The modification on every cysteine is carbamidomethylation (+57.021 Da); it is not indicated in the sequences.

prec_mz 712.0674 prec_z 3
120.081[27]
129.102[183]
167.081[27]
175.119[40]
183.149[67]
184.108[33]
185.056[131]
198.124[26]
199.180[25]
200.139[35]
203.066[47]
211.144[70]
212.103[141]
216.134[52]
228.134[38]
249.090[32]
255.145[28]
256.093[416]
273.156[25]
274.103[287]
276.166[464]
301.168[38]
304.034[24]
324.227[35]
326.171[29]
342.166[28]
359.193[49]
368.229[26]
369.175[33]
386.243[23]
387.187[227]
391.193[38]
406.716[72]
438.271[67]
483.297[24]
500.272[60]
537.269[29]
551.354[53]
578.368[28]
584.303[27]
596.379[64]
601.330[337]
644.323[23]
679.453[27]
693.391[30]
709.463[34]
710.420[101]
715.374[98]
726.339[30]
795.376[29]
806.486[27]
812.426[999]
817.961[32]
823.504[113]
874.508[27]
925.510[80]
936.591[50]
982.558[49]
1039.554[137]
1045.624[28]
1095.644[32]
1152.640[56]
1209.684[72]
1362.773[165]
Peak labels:
175.119,y1
276.166,y2
391.193,y3
601.330,y5
301.168,y5^2
715.374,y6
812.426,y7
406.716,y7^2
925.510,y8
1039.554,y9
1152.640,y10
1362.773,y12
817.961,y15^2
874.508,y16^2
203.066,b2
274.103,b3
387.187,b4
500.272,b5
644.323,b7
982.558,b10
1095.644,b11
1209.684,b12
710.420,b14^2
584.303,y5-17
185.056,b2-18
256.093,b3-18
369.175,b4-18
359.193,a4
183.149,internal-PI-28
184.108,internal-PN-28
198.124,internal-SK-18
200.139,internal-IN-28
211.144,internal-PI
212.103,internal-PN
216.134,internal-SK
228.134,internal-IN
255.145,internal-GSK-18
273.156,internal-GSK
324.227,internal-PII
326.171,internal-PID
386.243,internal-LGSK
438.271,internal-PIIN
537.269,internal-PNPID
551.354,internal-PIINL
Leading candidate: DSALLGSKPIINLPNPIDTR [99%]
Modifications: none
Molecular formula: C94H160N26O30
Mass error: +0.5 ppm
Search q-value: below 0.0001
Observed mass: 2133.180 Da
Residues whose order the peaks leave open: D1-S2, G6-S7, P9-I10, P16-I17

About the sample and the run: The sample originates from Helicobacter cinaedi CCUG 18818 = ATCC BAA-847. The sample: strain: ATCC BAA-847. The protease here was trypsin. Tandem mass spectra were obtained on Q Exactive HF.